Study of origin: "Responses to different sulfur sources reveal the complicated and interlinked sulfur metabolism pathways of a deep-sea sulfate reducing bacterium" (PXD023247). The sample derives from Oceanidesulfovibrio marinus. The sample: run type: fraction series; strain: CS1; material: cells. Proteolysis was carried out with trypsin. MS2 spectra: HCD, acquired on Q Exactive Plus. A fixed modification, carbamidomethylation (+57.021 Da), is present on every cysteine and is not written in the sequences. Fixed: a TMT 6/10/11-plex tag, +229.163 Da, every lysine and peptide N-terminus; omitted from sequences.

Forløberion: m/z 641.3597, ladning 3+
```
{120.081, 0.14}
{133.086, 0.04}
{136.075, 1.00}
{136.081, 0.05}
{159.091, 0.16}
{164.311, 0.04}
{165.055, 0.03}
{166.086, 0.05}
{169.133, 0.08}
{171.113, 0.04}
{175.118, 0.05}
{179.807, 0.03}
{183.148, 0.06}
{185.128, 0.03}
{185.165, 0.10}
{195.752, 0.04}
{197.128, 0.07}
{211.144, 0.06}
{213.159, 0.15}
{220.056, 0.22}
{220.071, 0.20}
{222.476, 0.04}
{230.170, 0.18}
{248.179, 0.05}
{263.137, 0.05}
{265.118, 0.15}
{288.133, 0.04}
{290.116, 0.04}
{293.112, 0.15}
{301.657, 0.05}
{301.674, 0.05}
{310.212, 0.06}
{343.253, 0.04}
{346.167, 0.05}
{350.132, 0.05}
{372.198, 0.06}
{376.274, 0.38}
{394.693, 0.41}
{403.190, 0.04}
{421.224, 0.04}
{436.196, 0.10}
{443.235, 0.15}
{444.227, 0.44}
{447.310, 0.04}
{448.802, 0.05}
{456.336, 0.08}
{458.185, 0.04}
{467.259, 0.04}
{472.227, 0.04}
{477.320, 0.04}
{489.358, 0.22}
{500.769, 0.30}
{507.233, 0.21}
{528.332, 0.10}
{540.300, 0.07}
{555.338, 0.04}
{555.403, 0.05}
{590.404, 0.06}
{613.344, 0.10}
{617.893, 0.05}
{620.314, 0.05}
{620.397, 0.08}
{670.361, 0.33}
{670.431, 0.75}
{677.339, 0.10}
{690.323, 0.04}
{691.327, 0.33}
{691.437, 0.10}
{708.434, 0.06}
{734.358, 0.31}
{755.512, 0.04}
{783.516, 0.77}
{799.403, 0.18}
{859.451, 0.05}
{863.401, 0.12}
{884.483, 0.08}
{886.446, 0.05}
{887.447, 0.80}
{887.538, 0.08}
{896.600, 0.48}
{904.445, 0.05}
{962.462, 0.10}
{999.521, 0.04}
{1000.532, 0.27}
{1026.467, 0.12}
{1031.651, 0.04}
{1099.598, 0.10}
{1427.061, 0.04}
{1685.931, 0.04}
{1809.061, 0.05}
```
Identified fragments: 175.118 y1, 436.196 y3, 507.233 y4, 620.314 y5, 677.339 y6, 734.358 y7, 863.401 y8, 1026.467 y9, 343.253 b1, 456.336 b2, 555.403 b3, 670.431 b4, 783.516 b5, 896.600 b6, 372.198 y3-64, 443.235 y4-64, 613.344 y6-64, 670.361 y7-64, 799.403 y8-64, 962.462 y9-64, 350.132 YEG internal, 136.075 imm(Y), 230.170 intact tag
Top candidate: LIVDLIYEGGLANM[+15.9949]R - 99%
PTMs: oxidation on M14 | Molecular formula: C83[13C]4H145N20[15N]O25S | Calculated monoisotopic mass: 1921.0546 Da | Precursor error: +1.4 ppm | Share of listed intensity explained: 43% | Cleavages seen: 13 of 14 | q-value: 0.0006 | Protein: Ketol-acid reductoisomerase (NADP(+)) (ilvC, A0A6P1ZGI2) | Residues: 232-246 | Taxon: Oceanidesulfovibrio marinus | Measured neutral mass: 1921.057 Da | Residues the ladder does not order: N13-M14